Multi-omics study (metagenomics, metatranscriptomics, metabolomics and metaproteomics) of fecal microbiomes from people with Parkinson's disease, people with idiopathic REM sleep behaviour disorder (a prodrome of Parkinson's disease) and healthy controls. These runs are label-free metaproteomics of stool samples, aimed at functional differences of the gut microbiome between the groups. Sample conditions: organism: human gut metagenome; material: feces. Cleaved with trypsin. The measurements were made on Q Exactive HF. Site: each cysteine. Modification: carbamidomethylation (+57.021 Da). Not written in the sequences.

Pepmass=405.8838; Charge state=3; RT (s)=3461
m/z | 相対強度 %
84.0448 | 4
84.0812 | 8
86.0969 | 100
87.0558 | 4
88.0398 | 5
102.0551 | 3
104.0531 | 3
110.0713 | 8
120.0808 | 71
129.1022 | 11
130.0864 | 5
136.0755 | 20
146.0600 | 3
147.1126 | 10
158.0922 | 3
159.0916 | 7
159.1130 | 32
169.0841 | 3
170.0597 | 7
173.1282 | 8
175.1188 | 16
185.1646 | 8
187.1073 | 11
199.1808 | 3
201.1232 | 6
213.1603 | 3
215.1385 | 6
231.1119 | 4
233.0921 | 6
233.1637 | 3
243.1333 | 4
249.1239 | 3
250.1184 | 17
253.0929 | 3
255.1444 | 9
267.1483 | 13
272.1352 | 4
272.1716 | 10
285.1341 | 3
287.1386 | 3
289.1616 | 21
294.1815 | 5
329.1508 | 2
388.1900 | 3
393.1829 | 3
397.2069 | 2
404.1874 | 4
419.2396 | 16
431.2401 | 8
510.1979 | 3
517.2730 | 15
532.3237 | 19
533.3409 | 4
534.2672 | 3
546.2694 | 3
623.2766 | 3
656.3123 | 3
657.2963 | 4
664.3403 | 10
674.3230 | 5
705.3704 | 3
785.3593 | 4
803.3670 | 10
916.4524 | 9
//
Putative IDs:
1) LSVLEQDHFK (99%)
Modified residues: none
Calculated monoisotopic mass: 1214.6295 Da
Precursor error: +0.0 ppm
Neutral mass: 1214.630 Da
Labelled peaks:
- immonium E-H2O, 84.04
- immonium K-NH3, 84.08
- immonium L/I, 86.10
- immonium D, 88.04
- immonium E, 102.06
- immonium H, 110.07
- immonium F, 120.08
- y1-H2O, 129.10
- y1-NH3, 130.09
- y1, 147.11
- internal-SV-CO, 159.11
- a2, 173.13
- internal-VL-CO, 185.16
- internal-SV, 187.11
- b2, 201.12
- internal-VL, 213.16
- internal-LE-CO, 215.14
- internal-LE, 243.13
- internal-DH, 253.09
- internal-HF, 285.13
- y2, 294.18
- y5-NH3^2, 329.15
- y6-H2O^2, 393.18
- y3, 431.24
- internal-EQDH, 510.20
- y4, 546.27
- y5-H2O, 656.31
- y5-NH3, 657.30
- y5, 674.32
- y6-H2O, 785.36
- y6, 803.37
- y7, 916.45